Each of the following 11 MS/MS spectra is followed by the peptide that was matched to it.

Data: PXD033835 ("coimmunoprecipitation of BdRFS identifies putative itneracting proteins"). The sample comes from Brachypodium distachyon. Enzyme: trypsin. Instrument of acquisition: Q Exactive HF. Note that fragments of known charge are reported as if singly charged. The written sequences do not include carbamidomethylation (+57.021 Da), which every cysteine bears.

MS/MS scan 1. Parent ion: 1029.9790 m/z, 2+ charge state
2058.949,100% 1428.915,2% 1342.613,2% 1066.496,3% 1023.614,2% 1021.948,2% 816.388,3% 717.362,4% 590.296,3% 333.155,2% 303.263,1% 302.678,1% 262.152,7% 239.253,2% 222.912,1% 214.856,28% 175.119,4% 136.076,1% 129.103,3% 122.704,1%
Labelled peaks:
  175.12 y1 +R
  262.15 y2 +S
  590.30 y5 +AQE
  816.39 y7 +PE
  1066.50 y9 +YS
  1342.61 y11 +FE
  333.16 b3 +GFQ
  717.36 b6 +IRD
  2058.95 prec
  136.08 imm Y
Proposed peptide: GFQIRDFEYSPEAQESR
P(correct): 90%
Share of listed intensity explained: 75% | Backbone bonds with an ion: 7 of 16 | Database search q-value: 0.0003 | Source protein: V-type proton ATPase subunit C (VatpC, C6ZDC2) | Residues: 251-267 | Order not fixed by the main ion series: G1-Q3, I4-D6, F7-E8, Y9-S10, P11-E12, A13-E15

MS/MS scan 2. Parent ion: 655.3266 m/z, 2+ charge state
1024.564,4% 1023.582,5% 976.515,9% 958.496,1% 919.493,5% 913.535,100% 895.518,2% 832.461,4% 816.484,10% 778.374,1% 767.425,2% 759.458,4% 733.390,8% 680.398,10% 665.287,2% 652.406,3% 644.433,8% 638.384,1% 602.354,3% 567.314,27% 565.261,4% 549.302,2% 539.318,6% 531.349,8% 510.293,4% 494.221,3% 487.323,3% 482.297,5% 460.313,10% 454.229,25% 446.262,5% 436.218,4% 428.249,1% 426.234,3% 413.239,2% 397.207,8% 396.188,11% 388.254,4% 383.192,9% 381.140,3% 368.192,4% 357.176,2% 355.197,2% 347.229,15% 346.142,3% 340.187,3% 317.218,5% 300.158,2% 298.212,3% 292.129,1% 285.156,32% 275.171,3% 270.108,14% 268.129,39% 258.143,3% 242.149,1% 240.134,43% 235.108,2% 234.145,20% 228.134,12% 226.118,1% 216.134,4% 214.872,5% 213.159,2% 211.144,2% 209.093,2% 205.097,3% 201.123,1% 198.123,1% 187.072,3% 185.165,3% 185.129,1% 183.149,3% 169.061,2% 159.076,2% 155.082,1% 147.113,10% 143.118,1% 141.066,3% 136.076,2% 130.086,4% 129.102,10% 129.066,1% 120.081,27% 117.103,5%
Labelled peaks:
  147.11 y1 +K
  275.17 y2 +Q
  388.25 y3 +L
  487.32 y4 +V
  602.35 y5 +D
  733.39 y6 +M
  832.46 y7 +V
  919.49 y8 +S
  976.52 y9 +G
  187.07 b2 +AD
  129.10 y1-18
  130.09 y1-17
  258.14 y2-17
  958.50 y9-18
  169.06 b2-18
  159.08 a2
  120.08 imm F
Proposed peptide: ADFGSVMDVLQK
P(correct): 90%
Share of listed intensity explained: 16% | Backbone bonds with an ion: 10 of 11 | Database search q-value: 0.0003 | Source protein: threonine synthase (LOC100826132, I1HQL5) | Residues: 513-524 | Order not fixed by the main ion series: A1-D2

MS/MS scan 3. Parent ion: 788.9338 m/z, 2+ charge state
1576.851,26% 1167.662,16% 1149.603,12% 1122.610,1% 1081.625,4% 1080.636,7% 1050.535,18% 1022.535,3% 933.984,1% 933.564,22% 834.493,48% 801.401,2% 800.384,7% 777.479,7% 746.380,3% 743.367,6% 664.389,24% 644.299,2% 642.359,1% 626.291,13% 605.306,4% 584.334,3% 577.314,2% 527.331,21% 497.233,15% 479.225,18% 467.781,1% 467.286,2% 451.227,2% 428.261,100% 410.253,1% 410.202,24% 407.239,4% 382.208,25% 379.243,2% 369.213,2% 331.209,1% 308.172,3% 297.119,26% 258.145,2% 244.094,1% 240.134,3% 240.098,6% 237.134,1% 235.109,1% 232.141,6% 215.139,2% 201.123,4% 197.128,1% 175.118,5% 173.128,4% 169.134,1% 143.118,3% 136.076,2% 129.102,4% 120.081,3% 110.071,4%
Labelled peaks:
  175.12 y1 +R
  232.14 y2 +G
  331.21 y3 +V
  428.26 y4 +P
  527.33 y5 +V
  664.39 y6 +H
  777.48 y7 +L
  834.49 y8 +G
  933.56 y9 +V
  467.29 y9^2
  1080.64 y10 +F
  1167.66 y11 +S
  584.33 y11^2
  240.10 b2 +[Gln->pyro-Glu]-QQ
  297.12 b3 +G
  410.20 b4 +L
  497.23 b5 +S
  644.30 b6 +F
  743.37 b7 +V
  800.38 b8 +G
  1050.54 b10 +LH
  1149.60 b11 +V
  410.25 y4-18
  479.23 b5-18
  626.29 b6-18
  382.21 a4
  1022.54 a10
  1576.85 prec
  169.13 internal VP-28
  173.13 internal LS-28
  197.13 internal VP
  201.12 internal LS
  235.11 internal SF
  237.13 internal HV
  240.13 internal GLS-18
  258.15 internal GLS
  308.17 internal GLH
  407.24 internal VGLH
  110.07 imm H
  120.08 imm F
Proposed peptide: [Gln->pyro-Glu]-QQGLSFVGLHVPVGR
P(correct): 99%
Share of listed intensity explained: 93% | Backbone bonds with an ion: 13 of 14 | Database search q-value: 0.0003 | Source protein: Ferredoxin--nitrite reductase, chloroplastic (LOC100834109, I1IEV4) | Residues: 397-411 | Order not fixed by the main ion series: Q1-Q2

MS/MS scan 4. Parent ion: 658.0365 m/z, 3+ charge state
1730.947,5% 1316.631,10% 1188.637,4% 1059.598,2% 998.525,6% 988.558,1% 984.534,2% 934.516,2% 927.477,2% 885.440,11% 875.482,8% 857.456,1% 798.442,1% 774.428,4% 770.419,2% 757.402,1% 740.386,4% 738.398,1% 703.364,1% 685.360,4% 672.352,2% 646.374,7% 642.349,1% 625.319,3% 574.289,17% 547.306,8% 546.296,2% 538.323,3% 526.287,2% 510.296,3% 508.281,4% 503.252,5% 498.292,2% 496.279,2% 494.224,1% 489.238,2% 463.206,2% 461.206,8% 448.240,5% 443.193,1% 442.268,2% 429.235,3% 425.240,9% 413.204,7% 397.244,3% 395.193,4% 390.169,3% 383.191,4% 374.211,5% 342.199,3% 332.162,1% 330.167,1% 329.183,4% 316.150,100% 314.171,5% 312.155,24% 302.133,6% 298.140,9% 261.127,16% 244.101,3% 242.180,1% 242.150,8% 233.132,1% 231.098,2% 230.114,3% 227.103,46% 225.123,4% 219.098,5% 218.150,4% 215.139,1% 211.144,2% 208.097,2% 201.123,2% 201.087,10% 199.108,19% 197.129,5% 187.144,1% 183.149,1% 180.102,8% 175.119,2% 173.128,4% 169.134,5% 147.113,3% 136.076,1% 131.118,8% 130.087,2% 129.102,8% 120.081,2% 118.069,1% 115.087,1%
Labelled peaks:
  147.11 y1 +K
  218.15 y2 +A
  448.24 y4 +TE
  547.31 y5 +V
  646.37 y6 +V
  774.43 y7 +Q
  875.48 y8 +T
  988.56 y9 +I
  1059.60 y10 +A
  1188.64 y11 +E
  1730.95 y16
  242.15 b2 +LQ
  984.53 b9
  129.10 y1-18
  130.09 y1-17
  201.12 y2-17
  329.18 y3-18
  330.17 y3-17
  757.40 y7-17
  857.46 y8-18
  429.24 y8-18^2
  225.12 b2-17
Proposed peptide: LQTEALKEAITQVVTEAK
P(correct): 99%
Share of listed intensity explained: 17% | Backbone bonds with an ion: 11 of 17 | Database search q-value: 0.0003 | Source protein: Ribosomal protein (LOC100828339, I1IT12) | Residues: 4-21 | Order not fixed by the main ion series: L1-Q2, T3-K7, T15-E16

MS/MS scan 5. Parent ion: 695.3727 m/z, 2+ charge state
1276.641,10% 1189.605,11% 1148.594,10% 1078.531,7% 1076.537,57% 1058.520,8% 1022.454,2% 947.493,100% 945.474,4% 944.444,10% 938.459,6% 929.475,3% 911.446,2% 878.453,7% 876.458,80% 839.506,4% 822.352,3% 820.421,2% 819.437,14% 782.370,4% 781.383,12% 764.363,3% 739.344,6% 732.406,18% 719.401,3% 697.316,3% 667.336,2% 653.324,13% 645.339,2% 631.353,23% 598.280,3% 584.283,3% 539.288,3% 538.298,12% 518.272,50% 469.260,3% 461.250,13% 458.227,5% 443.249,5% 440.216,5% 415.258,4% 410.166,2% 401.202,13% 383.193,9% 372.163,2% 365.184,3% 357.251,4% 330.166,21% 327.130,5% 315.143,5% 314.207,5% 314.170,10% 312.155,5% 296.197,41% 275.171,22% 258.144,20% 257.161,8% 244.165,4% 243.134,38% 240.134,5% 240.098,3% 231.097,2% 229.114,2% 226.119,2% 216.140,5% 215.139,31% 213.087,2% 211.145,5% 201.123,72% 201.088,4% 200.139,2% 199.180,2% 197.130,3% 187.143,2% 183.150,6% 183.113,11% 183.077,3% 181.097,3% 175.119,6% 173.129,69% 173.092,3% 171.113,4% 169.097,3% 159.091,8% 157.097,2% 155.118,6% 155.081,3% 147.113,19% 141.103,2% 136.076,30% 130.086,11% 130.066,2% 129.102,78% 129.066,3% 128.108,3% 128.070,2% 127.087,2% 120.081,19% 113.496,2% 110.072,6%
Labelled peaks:
  147.11 y1 +K
  275.17 y2 +Q
  461.25 y3 +W
  518.27 y4 +G
  631.35 y5 +L
  732.41 y6 +T
  819.44 y7 +S
  876.46 y8 +G
  947.49 y9 +A
  1076.54 y10 +E
  1276.64 y12 +SI
  201.12 b2 +IS
  314.21 b3 +I
  443.25 b4 +E
  129.10 y1-18
  130.09 y1-17
  257.16 y2-18
  258.14 y2-17
  929.48 y9-18
  1058.52 y10-18
  183.11 b2-18
  296.20 b3-18
  173.13 a2
  415.26 a4
  129.07 internal AG
  171.11 internal LG
  173.09 internal EA-28
  183.08 internal EA-18
  187.14 internal TL-28
  197.13 internal TL-18
  201.09 internal EA
  215.14 internal TL
  243.13 internal IE
  312.16 internal SIE-18
  314.17 internal IEA
  315.14 internal WQ
  330.17 internal SIE
  372.16 internal GWQ
  401.20 internal SIEA
  159.09 imm W
  216.14 internal TL+i
Proposed peptide: ISIEAGSTLGWQK
P(correct): 99%
Share of listed intensity explained: 75% | Backbone bonds with an ion: 12 of 12 | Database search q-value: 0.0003 | Source protein: transketolase (LOC100837200, I1H1V5) | Residues: 688-700 | Order not fixed by the main ion series: none

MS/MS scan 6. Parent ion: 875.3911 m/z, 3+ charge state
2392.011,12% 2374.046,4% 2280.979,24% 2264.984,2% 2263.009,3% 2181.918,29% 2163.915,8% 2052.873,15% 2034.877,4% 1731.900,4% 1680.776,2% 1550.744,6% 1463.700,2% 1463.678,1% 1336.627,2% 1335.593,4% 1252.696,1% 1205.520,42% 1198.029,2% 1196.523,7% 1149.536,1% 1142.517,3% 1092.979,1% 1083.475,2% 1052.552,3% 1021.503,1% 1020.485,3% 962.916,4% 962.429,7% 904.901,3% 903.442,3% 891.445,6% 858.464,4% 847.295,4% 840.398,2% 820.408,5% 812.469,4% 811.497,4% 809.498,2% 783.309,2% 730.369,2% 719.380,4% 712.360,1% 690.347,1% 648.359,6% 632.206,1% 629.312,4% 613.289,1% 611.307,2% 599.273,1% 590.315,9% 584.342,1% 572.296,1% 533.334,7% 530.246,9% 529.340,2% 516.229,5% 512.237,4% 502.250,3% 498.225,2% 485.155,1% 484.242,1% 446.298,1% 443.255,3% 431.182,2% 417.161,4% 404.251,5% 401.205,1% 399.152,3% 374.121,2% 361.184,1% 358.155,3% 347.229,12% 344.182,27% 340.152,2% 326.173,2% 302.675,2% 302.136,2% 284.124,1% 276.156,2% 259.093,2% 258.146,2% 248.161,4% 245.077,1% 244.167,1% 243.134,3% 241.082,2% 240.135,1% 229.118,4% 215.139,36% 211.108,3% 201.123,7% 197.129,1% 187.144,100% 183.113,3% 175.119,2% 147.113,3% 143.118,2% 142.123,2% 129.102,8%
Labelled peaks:
  147.11 y1 +K
  276.16 y2 +E
  404.25 y3 +K
  590.32 y5 +GE
  820.41 y7 +TE
  891.45 y8 +A
  1020.49 y9 +E
  1149.54 y10 +E
  1335.59 y12 +EG
  1463.68 y13 +K
  904.90 y16^2 +EES
  962.43 y17^2 +D
  2052.87 y18 +E
  2181.92 y19 +E
  2280.98 y20 +V
  1205.52 y21^2 +E
  215.14 b2 +TI
  344.18 b3 +E
  443.26 b4 +V
  572.30 b5 +E
  2034.88 b18
  129.10 y1-18
  258.15 y2-18
  2163.92 y19-18
  2392.01 y21-18
  1196.52 y21-18^2
  197.13 b2-18
  326.17 b3-18
  187.14 a2
  201.12 internal EV-28
  211.11 internal EV-18
  229.12 internal EV
  241.08 internal EE-18
  243.13 internal IE
  245.08 internal ED
  259.09 internal EE
  284.12 internal EAT-18
  302.14 internal EAT
  374.12 internal EED
  417.16 internal TEGE
Proposed peptide: TIEVEEDEESKEGEEATEGEKEK
P(correct): 99%
Share of listed intensity explained: 70% | Backbone bonds with an ion: 16 of 22 | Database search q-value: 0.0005 | Source protein: Histidine kinase/HSP90-like ATPase domain-containing protein (LOC100825024, I1I838) | Residues: 294-316 | Order not fixed by the main ion series: T1-I2, E8-S10, E12-G13, T17-E18, G19-E20

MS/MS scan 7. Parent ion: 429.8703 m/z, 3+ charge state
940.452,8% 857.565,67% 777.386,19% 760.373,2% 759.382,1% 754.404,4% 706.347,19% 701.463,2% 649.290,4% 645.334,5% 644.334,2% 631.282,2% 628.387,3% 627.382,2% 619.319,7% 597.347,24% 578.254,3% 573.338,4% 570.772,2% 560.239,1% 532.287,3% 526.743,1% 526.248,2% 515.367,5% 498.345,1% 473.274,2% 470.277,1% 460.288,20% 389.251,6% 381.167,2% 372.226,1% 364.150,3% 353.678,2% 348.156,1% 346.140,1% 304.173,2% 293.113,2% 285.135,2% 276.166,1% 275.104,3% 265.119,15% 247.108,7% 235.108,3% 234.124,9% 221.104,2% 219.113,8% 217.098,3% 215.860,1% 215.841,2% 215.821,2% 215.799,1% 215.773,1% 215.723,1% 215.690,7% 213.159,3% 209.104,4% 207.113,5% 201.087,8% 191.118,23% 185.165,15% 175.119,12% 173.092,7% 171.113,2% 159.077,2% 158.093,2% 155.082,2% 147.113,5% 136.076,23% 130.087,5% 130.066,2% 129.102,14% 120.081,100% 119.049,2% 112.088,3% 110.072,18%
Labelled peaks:
  147.11 y1 +K
  532.29 y5
  619.32 y6 +S
  706.35 y7 +S
  353.68 y7^2
  777.39 y8 +A
  940.45 y9 +Y
  570.77 y11^2 +AE
  219.11 b2 +FA
  348.16 b3 +E
  129.10 y1-18
  130.09 y1-17
  759.38 y8-18
  526.25 y10-18^2
  526.74 y10-17^2
  191.12 a2
  159.08 internal AS
  173.09 internal AE-28
  201.09 internal AE
  207.11 internal YA-28
  235.11 internal YA
  265.12 internal EY-28
  275.10 internal EY-18
  293.11 internal EY
  346.14 internal AEY-18
  364.15 internal AEY
  112.09 imm R-17
  120.08 imm F
  136.08 imm Y
Proposed peptide: FAEYASSGRGDK
P(correct): 99%
Share of listed intensity explained: 53% | Backbone bonds with an ion: 8 of 11 | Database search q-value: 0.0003 | Source protein: NAD-dependent epimerase/dehydratase domain-containing protein (LOC100829026, I1H2M6) | Residues: 360-371 | Order not fixed by the main ion series: G8-D11

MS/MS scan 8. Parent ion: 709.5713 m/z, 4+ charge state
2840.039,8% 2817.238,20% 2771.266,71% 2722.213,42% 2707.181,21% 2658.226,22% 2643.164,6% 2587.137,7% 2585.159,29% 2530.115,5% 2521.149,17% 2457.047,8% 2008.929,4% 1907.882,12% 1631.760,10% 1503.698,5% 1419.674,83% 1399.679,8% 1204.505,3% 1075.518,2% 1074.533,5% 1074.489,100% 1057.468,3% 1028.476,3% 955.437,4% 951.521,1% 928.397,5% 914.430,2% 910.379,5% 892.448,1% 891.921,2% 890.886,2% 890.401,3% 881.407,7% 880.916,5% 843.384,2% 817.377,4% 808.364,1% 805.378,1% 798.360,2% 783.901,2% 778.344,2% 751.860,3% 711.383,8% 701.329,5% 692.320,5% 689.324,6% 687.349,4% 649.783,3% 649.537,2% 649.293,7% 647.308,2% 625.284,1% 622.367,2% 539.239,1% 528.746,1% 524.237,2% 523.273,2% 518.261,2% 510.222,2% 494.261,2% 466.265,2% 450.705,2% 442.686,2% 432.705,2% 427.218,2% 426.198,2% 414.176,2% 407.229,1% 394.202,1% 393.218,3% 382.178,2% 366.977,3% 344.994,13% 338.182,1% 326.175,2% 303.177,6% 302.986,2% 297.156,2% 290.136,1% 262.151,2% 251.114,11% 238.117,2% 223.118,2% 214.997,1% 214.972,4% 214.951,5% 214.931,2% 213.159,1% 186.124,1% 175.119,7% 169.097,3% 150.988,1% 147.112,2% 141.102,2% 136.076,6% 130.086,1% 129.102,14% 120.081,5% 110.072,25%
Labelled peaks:
  147.11 y1 +K
  622.37 y5
  393.22 y6^2 +Y
  751.86 y12^2
  1631.76 y13 +E
  880.92 y14^2 +E
  1907.88 y15 +F
  2008.93 y16 +T
  843.38 y20^3
  2585.16 y21 +G
  2722.21 y22 +H
  251.11 b2 +[Acetyl]-AH
  290.14 b5^2 +GDR
  414.18 b7^2 +M[Oxidation]T
  928.40 b8 +T
  1204.51 b10 +FE
  129.10 y1-18
  130.09 y1-17
  303.18 y5-17^2
  2521.15 y21-64
  2658.23 y22-64
  910.38 b8-18
  223.12 a2
  110.07 imm H
  120.08 imm F
  136.08 imm Y
Proposed peptide: [Acetyl]-AHGDRM[Oxidation]TTFEESERESEYGYVRK
P(correct): 99%
Share of listed intensity explained: 32% | Backbone bonds with an ion: 12 of 22 | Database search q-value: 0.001 | Source protein: V-type proton ATPase catalytic subunit A (LOC100842214, I1GVU2) | Residues: 2-24 | Order not fixed by the main ion series: D4-R5, M6-T7, S12-E17, G19-R22

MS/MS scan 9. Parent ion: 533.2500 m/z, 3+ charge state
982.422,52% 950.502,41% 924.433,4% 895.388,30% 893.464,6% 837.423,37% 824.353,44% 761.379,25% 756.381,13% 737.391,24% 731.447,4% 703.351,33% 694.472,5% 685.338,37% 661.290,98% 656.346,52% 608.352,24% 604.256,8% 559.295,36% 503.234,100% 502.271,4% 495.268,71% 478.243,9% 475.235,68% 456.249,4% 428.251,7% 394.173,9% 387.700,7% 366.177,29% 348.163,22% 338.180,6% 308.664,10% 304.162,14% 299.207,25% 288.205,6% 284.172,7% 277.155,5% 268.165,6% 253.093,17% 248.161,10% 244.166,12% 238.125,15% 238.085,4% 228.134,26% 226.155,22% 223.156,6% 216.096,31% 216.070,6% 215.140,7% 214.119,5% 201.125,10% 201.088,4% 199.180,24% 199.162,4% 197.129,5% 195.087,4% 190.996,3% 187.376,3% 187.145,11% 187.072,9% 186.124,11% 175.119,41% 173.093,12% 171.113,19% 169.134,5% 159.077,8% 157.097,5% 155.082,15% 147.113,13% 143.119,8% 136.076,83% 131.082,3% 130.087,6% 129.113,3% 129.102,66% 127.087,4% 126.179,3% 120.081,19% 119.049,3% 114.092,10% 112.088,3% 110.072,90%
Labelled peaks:
  175.12 y1 +R
  304.16 y2 +E
  661.29 y6
  824.35 y7 +Y
  895.39 y8 +A
  982.42 y9 +S
  253.09 b2 +HD
  366.18 b3 +L
  503.23 b4 +H
  308.66 b5^2 +I
  703.35 b6 +S
  387.70 b7^2 +A
  348.16 b3-18
  685.34 b6-18
  756.38 b7-18
  338.18 a3
  131.08 internal SA-28
  159.08 internal SA
  187.07 internal GE
  201.13 internal IS
  110.07 imm H
  112.09 imm R-17
  129.11 imm R
  136.08 imm Y
Proposed peptide: HDLHISAYGEGNER
P(correct): 99%
Share of listed intensity explained: 46% | Backbone bonds with an ion: 9 of 13 | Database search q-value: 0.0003 | Source protein: Glutamine synthetase (LOC100842712, I1J2T4) | Residues: 335-348 | Order not fixed by the main ion series: H1-D2, G9-N12

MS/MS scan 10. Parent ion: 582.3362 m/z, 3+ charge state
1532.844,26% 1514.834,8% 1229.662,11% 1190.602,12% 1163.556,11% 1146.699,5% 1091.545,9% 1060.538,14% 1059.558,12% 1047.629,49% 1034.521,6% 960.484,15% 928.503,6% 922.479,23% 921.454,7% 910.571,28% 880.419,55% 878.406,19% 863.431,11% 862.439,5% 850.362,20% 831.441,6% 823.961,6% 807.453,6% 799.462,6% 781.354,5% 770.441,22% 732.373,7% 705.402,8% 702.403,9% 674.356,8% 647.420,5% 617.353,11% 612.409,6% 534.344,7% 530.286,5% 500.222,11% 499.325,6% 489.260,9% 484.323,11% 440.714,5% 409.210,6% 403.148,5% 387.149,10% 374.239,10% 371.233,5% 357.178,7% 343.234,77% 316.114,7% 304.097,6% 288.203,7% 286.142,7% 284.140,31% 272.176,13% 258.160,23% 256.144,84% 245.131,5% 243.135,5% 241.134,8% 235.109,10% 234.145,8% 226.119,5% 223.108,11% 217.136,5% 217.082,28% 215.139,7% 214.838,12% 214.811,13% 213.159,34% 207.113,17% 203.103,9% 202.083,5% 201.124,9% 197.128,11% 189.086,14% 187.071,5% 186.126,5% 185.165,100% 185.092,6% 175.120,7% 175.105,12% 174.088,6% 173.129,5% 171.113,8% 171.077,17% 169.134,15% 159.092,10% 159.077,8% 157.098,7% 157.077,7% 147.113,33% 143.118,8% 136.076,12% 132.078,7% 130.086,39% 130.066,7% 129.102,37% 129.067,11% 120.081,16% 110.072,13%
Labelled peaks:
  147.11 y1 +K
  343.23 y3 +PV
  499.33 y5 +GV
  612.41 y6 +L
  910.57 y10
  1047.63 y11 +H
  1146.70 y12 +V
  702.40 y15^2 +DAA
  1532.84 y16 +E
  213.16 b2 +VL
  1034.52 b11
  129.10 y1-18
  130.09 y1-17
  1514.83 y16-18
  409.21 b8-18^2
  185.17 a2
  316.11 internal EDA
  357.18 internal DAAV
  387.15 internal EDAA
  110.07 imm H
Proposed peptide: VLEDAAVHGAAVLGVPVK
P(correct): 99%
Share of listed intensity explained: 35% | Backbone bonds with an ion: 10 of 17 | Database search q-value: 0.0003 | Source protein: 2-C-methyl-D-erythritol 4-phosphate cytidylyltransferase, chloroplastic (LOC100829889, I1HU38) | Residues: 186-203 | Order not fixed by the main ion series: V1-L2, D4-A6, G9-A11, G14-V15, P16-V17

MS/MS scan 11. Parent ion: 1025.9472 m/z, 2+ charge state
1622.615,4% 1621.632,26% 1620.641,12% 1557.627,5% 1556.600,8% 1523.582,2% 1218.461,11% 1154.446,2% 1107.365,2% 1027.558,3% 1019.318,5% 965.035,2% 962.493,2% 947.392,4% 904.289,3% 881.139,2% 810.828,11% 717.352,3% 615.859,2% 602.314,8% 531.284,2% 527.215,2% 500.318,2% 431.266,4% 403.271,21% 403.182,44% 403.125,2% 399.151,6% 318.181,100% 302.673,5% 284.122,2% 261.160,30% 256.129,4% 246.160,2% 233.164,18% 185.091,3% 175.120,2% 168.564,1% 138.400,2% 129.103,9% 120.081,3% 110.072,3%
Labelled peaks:
  403.18 y4
  531.28 y5 +K
  602.31 y6 +A
  717.35 y7 +D
  947.39 y9 +DD
  1523.58 y14
  1620.64 y15 +P
  810.83 y15^2
  261.16 b2 +IF
  318.18 b3 +G
  431.27 b4 +L
  233.16 a2
  403.27 a4
  185.09 internal PS
  256.13 internal PSA
  284.12 internal PGE
  399.15 internal PGED
  120.08 imm F
Proposed peptide: IFGLPGEDQM[Oxidation]DDDAKPSAE
P(correct): 99%
Share of listed intensity explained: 72% | Backbone bonds with an ion: 9 of 18 | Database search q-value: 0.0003 | Source protein: Pre-mRNA-processing factor 19 (LOC100829617, I1I4J3) | Residues: 509-527 | Order not fixed by the main ion series: I1-F2, G6-M10, P16-E19